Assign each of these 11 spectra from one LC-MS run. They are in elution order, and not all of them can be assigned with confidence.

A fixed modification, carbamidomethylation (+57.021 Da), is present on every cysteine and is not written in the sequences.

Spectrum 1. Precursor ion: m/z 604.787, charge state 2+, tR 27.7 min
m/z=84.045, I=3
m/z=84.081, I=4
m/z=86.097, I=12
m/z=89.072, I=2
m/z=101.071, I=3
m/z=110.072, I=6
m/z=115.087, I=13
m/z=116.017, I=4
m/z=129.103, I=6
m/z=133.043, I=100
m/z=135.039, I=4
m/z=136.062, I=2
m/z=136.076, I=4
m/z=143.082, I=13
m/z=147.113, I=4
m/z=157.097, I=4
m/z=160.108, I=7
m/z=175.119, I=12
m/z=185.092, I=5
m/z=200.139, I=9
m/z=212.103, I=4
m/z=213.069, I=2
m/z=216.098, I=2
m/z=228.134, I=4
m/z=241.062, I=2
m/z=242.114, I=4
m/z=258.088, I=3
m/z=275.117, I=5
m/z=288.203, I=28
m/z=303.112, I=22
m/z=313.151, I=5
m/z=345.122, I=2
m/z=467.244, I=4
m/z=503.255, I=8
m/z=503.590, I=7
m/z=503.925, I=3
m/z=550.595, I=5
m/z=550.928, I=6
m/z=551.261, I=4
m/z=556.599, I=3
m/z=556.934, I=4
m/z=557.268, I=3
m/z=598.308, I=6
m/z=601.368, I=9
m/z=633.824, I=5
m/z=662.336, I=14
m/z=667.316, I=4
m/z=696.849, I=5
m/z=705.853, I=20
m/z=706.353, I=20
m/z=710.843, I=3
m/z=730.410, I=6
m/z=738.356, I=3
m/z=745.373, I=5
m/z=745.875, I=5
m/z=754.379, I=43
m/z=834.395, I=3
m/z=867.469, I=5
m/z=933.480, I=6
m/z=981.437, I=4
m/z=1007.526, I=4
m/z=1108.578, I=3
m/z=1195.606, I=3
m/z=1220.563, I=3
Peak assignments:
  175.12 y1
  667.32 y6
  738.36 y7
  981.44 y9
  228.13 b2
  200.14 a2
  84.05 Imm-Q-NH3
  86.10 Imm-L/I
  101.07 Imm-Q
  136.08 Imm-Y
Sequence: NLDQAGSYNAR - 0.90
Modified residues: none
Calculated monoisotopic mass: 1207.5582 Da
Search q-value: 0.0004
From protein: Ankyrin repeat protein 1 (GL50803_003475, A0A644FAU6)

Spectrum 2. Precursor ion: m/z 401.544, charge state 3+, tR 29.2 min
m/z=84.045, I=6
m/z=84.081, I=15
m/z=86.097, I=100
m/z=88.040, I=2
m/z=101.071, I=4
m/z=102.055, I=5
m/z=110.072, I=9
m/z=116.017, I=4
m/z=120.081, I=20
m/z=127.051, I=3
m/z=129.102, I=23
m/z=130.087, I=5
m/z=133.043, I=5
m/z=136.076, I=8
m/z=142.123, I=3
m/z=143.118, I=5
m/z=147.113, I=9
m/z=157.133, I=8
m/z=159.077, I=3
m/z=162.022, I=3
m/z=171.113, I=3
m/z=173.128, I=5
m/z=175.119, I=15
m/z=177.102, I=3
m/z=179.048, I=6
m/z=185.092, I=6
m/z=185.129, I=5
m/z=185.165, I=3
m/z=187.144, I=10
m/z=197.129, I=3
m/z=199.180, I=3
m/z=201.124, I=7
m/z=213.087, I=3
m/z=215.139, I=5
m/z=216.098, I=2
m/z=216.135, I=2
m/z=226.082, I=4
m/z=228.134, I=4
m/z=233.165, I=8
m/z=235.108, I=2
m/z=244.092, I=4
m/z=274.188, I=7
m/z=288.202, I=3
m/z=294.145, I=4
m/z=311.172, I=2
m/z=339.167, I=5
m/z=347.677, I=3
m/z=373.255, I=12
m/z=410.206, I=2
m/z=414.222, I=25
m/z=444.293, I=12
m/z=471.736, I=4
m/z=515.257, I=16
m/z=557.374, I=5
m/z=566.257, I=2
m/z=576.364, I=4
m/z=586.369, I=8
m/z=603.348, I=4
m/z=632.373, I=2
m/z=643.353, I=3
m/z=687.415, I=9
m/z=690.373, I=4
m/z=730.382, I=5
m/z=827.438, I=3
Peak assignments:
  175.12 y1
  515.26 y4
  643.35 y5
  730.38 y6
  827.44 y7
  414.22 y7²⁺
  471.74 y8²⁺
  233.17 a2
  185.09 int(PS)
  213.09 int(DP)
  216.10 int(NE-CO)
  216.14 int(SK)
  226.08 int(NE-H2O)
  244.09 int(NE)
  84.05 Imm-E-H2O
  84.08 Imm-K-NH3
  86.10 Imm-L/I
  88.04 Imm-D
  102.06 Imm-E
  120.08 Imm-F
Sequence: IFDPSKPNER - 0.99
Modified residues: none
Calculated monoisotopic mass: 1201.6091 Da
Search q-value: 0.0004
From protein: Sodium/potassium-transporting ATPase subunit alpha (GL50803_0096670, A8BV45)

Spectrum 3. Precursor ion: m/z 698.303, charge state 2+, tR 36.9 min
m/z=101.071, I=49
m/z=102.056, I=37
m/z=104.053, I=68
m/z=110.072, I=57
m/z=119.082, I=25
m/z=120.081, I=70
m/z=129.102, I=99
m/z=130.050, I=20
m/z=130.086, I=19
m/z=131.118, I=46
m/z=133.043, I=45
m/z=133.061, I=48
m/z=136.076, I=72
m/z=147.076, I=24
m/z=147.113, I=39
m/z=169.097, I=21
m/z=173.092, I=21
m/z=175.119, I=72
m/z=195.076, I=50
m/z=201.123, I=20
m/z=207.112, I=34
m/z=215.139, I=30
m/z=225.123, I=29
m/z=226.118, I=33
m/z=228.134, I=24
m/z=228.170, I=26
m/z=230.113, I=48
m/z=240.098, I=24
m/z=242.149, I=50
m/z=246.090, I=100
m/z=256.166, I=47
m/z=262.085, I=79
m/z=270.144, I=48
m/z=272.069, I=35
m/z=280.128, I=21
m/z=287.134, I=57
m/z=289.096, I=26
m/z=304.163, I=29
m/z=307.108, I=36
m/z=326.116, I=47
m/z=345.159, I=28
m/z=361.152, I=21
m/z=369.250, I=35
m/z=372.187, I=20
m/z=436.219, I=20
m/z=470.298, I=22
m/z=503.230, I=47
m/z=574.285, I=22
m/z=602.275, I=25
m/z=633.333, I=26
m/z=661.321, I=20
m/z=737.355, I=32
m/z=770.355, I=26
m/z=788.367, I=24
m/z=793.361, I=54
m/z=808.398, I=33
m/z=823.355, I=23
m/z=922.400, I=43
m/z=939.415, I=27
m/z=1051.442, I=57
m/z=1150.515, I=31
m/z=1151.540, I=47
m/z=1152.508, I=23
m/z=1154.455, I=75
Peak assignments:
  175.12 y1
  633.33 y6
  793.36 y7
  922.40 y8
  1051.44 y9
  1150.52 y10
  246.09 b2
  345.16 b3
  102.06 Imm-E
  104.05 Imm-M
  133.04 Imm-C(cam)
Sequence: MNVEECGNSSLR - 0.99
Modified residues: only the fixed ones
Calculated monoisotopic mass: 1394.5918 Da
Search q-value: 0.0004
From protein: Cytochrome b5-like Heme/Steroid binding domain-containing protein (GL50803_002972, A8BD17)

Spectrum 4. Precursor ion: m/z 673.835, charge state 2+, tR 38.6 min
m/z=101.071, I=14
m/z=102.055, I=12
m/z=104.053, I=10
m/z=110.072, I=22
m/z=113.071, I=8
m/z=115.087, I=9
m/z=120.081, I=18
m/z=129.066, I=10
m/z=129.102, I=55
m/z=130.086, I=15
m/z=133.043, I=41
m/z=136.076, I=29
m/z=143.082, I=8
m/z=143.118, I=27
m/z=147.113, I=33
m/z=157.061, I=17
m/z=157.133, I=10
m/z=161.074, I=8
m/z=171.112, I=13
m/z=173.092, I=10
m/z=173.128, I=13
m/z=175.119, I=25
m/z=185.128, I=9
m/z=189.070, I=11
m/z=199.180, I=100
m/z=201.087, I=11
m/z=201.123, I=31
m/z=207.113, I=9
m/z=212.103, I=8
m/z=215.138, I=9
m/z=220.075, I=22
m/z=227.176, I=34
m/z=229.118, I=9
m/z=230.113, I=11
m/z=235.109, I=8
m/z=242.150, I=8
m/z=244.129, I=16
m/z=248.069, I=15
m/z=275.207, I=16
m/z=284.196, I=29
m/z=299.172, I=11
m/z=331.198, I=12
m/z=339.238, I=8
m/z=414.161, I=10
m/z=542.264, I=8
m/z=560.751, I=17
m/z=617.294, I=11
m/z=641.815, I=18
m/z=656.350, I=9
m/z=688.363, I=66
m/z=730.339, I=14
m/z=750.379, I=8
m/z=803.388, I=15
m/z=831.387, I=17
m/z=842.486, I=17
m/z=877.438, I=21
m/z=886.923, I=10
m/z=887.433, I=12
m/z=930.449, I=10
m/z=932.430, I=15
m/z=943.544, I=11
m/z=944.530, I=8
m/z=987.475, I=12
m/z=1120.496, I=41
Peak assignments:
  147.11 y1
  275.21 y2
  688.36 y6
  803.39 y7
  932.43 y8
  1120.50 y10
  560.75 y10²⁺
  617.29 y11²⁺
  227.18 b2
  284.20 b3
  129.10 y1-H2O
  130.09 y1-NH3
  199.18 a2
  414.16 int(DPSN)
  102.06 Imm-E
  104.05 Imm-M
Sequence: LLGMEDPSNDKK - 0.99
Modified residues: none
Calculated monoisotopic mass: 1345.6548 Da
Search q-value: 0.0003
From protein: Cyclin (GL50803_0017400, A8B8K3)

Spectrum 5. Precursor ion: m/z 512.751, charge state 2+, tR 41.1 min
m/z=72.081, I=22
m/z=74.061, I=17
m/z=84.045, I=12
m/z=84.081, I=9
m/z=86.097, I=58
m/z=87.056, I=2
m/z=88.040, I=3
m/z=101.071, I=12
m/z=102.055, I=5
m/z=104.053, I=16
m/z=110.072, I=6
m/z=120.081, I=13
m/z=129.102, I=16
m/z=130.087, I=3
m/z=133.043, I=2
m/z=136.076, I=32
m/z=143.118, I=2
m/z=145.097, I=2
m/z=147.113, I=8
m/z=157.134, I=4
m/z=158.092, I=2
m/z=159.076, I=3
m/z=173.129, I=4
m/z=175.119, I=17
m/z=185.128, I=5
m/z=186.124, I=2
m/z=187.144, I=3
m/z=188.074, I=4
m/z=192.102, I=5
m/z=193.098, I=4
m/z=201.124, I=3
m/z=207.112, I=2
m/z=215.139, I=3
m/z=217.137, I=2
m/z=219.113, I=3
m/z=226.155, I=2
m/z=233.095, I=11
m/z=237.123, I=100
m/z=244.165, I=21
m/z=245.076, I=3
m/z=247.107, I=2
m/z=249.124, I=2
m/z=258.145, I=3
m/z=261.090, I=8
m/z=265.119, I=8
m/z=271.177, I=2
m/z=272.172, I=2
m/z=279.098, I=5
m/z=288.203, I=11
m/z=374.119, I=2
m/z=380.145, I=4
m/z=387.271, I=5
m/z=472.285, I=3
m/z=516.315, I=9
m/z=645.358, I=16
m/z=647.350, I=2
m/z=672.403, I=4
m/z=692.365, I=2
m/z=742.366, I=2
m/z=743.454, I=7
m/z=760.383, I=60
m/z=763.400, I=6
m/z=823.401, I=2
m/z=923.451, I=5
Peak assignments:
  175.12 y1
  288.20 y2
  387.27 y3
  516.32 y4
  645.36 y5
  760.38 y6
  923.45 y7
  265.12 b2
  380.15 b3
  158.09 y1-NH3
  271.18 y2-NH3
  742.37 y6-H2O
  247.11 b2-H2O
  74.06 a1
  237.12 a2
  245.08 int(DE)
  279.10 int(YD)
  374.12 int(DEE)
  72.08 Imm-V
  84.05 Imm-E-H2O
  86.10 Imm-L/I
  88.04 Imm-D
  102.06 Imm-E
  136.08 Imm-Y
Sequence: TYDEEVLR - 0.99
Modified residues: none
Calculated monoisotopic mass: 1023.4873 Da
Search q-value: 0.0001
From protein: Coiled-coil protein (GL50803_00113677, A0A644F1V6)

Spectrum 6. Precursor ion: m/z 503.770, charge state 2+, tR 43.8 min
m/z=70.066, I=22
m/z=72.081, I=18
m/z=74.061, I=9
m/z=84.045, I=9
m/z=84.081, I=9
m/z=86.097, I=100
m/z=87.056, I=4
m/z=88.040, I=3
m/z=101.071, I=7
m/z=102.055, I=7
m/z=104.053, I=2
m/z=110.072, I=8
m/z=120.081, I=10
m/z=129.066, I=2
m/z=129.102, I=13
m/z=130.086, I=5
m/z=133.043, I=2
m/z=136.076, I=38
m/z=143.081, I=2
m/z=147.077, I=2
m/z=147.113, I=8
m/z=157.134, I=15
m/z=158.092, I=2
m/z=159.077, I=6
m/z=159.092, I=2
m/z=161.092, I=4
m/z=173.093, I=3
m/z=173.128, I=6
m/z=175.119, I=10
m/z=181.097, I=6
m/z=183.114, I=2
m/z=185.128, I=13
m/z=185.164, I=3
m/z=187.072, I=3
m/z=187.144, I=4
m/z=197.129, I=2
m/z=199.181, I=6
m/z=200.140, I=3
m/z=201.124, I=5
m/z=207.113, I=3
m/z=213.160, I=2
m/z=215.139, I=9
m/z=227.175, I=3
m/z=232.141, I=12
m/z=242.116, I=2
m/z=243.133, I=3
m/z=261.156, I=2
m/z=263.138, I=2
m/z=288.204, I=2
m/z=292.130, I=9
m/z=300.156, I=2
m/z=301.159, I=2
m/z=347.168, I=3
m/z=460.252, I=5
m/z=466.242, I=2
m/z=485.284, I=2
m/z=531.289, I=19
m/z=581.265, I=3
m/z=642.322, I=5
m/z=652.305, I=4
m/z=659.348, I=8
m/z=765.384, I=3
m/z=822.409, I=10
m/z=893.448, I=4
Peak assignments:
  175.12 y1
  232.14 y2
  347.17 y3
  460.25 y4
  531.29 y5
  659.35 y6
  822.41 y7
  893.45 y8
  185.13 b2
  158.09 y1-NH3
  642.32 y6-NH3
  157.13 a2
  292.13 int(YQ)
  300.16 int(ALD)
  84.05 Imm-Q-NH3
  86.10 Imm-L/I
  88.04 Imm-D
  101.07 Imm-Q
  136.08 Imm-Y
Sequence: LAYQALDGR - 0.99
Modified residues: none
Calculated monoisotopic mass: 1005.5243 Da
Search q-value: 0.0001
From protein: Coatomer beta' subunit (GL50803_009593, A8BDQ0)

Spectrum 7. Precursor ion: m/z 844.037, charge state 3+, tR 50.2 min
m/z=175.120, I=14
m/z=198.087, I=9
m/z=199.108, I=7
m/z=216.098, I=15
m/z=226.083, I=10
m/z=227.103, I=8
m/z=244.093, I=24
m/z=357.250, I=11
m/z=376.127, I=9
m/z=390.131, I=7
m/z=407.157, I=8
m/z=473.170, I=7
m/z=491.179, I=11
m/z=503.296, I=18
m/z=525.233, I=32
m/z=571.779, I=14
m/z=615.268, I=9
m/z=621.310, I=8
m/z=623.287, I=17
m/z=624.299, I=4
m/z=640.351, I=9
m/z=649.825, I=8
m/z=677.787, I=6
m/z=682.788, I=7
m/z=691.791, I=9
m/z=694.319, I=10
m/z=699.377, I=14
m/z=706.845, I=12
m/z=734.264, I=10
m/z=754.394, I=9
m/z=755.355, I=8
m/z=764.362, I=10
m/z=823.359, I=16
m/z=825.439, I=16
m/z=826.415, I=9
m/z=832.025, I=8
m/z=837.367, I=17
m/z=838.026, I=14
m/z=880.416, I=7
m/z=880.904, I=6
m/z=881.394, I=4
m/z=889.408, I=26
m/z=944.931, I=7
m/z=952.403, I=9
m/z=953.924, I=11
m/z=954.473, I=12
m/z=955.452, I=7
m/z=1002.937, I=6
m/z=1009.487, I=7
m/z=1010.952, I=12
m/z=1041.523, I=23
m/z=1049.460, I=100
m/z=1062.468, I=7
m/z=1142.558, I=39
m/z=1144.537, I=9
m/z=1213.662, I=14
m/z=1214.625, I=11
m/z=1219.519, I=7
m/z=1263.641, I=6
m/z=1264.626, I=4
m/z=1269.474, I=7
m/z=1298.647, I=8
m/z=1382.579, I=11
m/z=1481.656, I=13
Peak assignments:
  623.29 y6
  694.32 y7
  823.36 y8
  952.40 y9
  1049.46 y10
  525.23 y10²⁺
  1219.52 b11
  1382.58 b12
  691.79 b12²⁺
  1481.66 b13
  682.79 b12-H2O²⁺
  838.03 precursor-H2O³⁺
  198.09 int(GTG-H2O)
  216.10 int(GTG)
  376.13 int(GTGC)
Sequence: KTPGTCECVEGYVPEEAGTGCTK - 0.90
Modified residues: only the fixed ones
Calculated monoisotopic mass: 2529.0822 Da
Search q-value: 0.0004
From protein: VSP with INR (GL50803_00101074, E2RU43)

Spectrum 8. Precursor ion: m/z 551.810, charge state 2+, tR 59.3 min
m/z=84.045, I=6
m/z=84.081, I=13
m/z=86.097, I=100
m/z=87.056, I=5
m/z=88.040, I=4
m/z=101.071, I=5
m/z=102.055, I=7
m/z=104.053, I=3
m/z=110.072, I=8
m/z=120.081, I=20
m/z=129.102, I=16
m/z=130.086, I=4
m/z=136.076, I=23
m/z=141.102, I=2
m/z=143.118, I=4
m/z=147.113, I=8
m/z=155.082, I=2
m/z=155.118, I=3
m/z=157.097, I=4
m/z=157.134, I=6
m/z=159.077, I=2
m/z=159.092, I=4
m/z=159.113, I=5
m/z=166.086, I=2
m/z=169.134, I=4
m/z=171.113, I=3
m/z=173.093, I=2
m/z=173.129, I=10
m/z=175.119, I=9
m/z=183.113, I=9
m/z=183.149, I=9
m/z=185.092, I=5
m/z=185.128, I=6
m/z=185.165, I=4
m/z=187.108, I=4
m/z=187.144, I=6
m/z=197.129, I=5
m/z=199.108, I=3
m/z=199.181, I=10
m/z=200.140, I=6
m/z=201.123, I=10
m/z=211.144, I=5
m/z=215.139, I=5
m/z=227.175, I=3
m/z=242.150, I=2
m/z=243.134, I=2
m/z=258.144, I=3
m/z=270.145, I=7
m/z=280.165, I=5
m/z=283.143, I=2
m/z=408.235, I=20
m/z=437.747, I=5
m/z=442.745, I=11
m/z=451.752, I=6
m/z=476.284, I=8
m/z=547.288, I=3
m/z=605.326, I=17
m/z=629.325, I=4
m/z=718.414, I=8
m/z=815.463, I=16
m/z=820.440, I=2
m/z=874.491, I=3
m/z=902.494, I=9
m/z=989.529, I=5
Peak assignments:
  175.12 y1
  476.28 y4
  605.33 y5
  718.41 y6
  815.46 y7
  408.24 y7²⁺
  902.49 y8
  451.75 y8²⁺
  989.53 y9
  201.12 b2
  442.75 y8-H2O²⁺
  183.11 b2-H2O
  270.15 b3-H2O
  173.13 a2
  157.10 int(SP-CO)
  183.15 int(PI-CO)
  185.09 int(SP)
  187.14 int(LT-CO)
  197.13 int(LT-H2O)
  211.14 int(PI)
  215.14 int(LT)
  243.13 int(IE)
  84.05 Imm-E-H2O
  86.10 Imm-L/I
  102.06 Imm-E
Sequence: LSSPIESLTR - 0.99
Modified residues: none
Calculated monoisotopic mass: 1101.6030 Da
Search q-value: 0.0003
From protein: non-specific serine/threonine protein kinase (GL50803_007537, A8BYV1)

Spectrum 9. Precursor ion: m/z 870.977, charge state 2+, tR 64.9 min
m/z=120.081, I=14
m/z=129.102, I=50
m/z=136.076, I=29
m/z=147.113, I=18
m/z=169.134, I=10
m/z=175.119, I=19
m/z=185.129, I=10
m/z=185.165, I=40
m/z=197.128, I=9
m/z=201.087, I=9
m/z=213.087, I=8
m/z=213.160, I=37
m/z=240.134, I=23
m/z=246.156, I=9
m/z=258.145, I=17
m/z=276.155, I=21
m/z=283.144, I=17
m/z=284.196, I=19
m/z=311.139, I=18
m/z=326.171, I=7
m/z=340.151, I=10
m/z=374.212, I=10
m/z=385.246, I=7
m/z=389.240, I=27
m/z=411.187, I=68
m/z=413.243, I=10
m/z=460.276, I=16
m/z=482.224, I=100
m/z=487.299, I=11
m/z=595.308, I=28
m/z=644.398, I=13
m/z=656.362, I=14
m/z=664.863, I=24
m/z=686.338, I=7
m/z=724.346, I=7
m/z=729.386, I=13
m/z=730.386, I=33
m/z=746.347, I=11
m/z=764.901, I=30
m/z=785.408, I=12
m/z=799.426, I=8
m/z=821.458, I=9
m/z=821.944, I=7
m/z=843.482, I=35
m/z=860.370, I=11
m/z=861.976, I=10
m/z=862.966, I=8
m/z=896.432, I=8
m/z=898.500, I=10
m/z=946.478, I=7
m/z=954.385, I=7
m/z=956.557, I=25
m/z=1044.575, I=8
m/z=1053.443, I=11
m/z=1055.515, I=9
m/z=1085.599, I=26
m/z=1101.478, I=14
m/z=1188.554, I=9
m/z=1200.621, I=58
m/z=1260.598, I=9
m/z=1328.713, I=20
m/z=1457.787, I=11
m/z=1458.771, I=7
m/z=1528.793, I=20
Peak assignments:
  175.12 y1
  246.16 y2
  374.21 y3
  487.30 y4
  730.39 y6
  843.48 y7
  956.56 y8
  1085.60 y9
  1200.62 y10
  1328.71 y11
  664.86 y11²⁺
  1457.79 y12
  729.39 y12²⁺
  1528.79 y13
  764.90 y13²⁺
  821.46 y14²⁺
  213.16 b2
  284.20 b3
  413.24 b4
  656.36 b6
  785.41 b7
  898.50 b8
  185.17 a2
  385.25 a4
  861.98 precursor-H2O²⁺
  185.13 int(IA)
  201.09 int(AE)
  240.13 int(EK-H2O)
  258.15 int(EK)
Sequence: VIAEKDEIINELQAR - 0.65 / VIAEKDELINELQAR - 0.35

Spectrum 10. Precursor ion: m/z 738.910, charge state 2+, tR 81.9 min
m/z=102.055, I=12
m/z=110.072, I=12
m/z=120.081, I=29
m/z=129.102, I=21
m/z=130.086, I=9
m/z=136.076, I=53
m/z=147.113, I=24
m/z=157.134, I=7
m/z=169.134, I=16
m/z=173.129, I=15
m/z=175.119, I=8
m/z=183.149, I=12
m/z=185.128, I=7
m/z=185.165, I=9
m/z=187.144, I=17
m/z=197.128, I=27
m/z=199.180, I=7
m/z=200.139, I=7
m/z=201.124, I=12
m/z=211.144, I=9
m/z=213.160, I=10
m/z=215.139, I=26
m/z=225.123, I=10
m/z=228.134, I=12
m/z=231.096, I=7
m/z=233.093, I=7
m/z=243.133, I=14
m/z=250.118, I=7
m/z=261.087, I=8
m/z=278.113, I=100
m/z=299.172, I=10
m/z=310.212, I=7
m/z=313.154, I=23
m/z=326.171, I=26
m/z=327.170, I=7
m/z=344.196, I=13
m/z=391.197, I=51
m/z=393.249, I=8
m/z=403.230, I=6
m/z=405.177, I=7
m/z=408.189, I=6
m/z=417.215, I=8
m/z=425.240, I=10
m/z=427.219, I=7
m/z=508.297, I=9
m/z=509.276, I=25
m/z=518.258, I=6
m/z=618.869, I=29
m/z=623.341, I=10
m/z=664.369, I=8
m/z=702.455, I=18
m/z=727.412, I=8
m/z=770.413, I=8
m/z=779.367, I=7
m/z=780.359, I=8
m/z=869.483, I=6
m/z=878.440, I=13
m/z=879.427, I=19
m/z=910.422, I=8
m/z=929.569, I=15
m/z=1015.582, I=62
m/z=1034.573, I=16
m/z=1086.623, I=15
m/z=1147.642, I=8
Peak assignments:
  147.11 y1
  393.25 y3
  702.46 y6
  1015.58 y9
  508.30 y9²⁺
  1086.62 y10
  278.11 b2
  391.20 b3
  129.10 y1-H2O
  130.09 y1-NH3
  261.09 b2-NH3
  250.12 a2
  299.17 int(NLA)
  310.21 int(PLV)
  427.22 int(SEPL)
  623.34 int(PSEPLV)
  102.06 Imm-E
  120.08 Imm-F
  136.08 Imm-Y
Sequence: YNLAPSEPLVFVK - 0.99
Modified residues: none
Calculated monoisotopic mass: 1475.8024 Da
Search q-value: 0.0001
From protein: Serine/threonine-protein phosphatase (GL50803_0031309, A8BQ55)

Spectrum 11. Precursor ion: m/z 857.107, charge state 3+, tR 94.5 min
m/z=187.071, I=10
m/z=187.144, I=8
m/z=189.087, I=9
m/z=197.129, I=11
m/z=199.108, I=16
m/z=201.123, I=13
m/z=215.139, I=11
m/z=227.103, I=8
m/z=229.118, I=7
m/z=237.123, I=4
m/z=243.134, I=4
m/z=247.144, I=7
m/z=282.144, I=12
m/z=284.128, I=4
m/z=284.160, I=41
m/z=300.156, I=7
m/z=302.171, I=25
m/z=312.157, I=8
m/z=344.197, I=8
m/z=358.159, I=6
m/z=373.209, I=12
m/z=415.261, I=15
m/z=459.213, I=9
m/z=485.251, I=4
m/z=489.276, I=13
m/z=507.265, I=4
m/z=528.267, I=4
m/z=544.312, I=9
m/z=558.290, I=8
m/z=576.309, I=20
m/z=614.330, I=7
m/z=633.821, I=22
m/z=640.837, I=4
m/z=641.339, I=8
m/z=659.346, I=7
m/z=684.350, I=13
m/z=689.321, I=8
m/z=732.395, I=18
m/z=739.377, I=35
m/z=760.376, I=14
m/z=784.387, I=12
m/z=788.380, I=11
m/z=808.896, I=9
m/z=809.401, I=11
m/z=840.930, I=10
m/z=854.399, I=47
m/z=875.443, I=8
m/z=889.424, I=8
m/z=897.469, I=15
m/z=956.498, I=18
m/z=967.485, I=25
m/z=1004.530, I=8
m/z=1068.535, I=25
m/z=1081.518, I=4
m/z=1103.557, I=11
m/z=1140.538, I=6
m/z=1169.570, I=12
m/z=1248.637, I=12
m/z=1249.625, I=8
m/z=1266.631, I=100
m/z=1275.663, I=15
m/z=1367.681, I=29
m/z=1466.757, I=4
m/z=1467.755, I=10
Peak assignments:
  489.28 y4
  576.31 y5
  739.38 y6
  854.40 y7
  967.49 y8
  1068.54 y9
  1169.57 y10
  1266.63 y11
  633.82 y11²⁺
  1367.68 y12
  684.35 y12²⁺
  1466.76 y13
  189.09 b2
  302.17 b3
  415.26 b4
  760.38 b7
  956.50 b9
  1103.56 b10
  558.29 y5-H2O
  1248.64 y11-H2O
  1249.63 y11-NH3
  284.16 b3-H2O
  187.14 int(IT-CO)
  197.13 int(PV)
  199.11 int(TP)
  201.12 int(SI)
  215.14 int(IT)
  229.12 int(ID)
  247.14 int(VF)
  282.14 int(TPT-H2O)
  300.16 int(TPT)
  312.16 int(DPV)
  344.20 int(PVF)
  528.27 int(PTTID)
  544.31 int(PVFVT)
Sequence: TSIITEDPVFVTPTTIDYSSVQR - 0.99
Modified residues: none
Calculated monoisotopic mass: 2568.2959 Da
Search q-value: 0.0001
From protein: Intraflagellar transport protein 80 (GL50803_0017223, A8B9C5)

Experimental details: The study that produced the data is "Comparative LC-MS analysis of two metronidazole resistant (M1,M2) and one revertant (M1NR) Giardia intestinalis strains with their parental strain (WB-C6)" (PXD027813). Species sampled: Giardia lamblia ATCC 50803. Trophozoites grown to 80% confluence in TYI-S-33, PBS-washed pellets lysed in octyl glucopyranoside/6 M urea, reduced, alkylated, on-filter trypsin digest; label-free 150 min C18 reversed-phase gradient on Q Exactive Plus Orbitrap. The sample: material: trophozoite cells; medium: TYI-S-33; strain: WB-C6; genotype: parental, metronidazole sensitive. Digestion: trypsin. Spectra from Q Exactive Plus, fragmentation method HCD.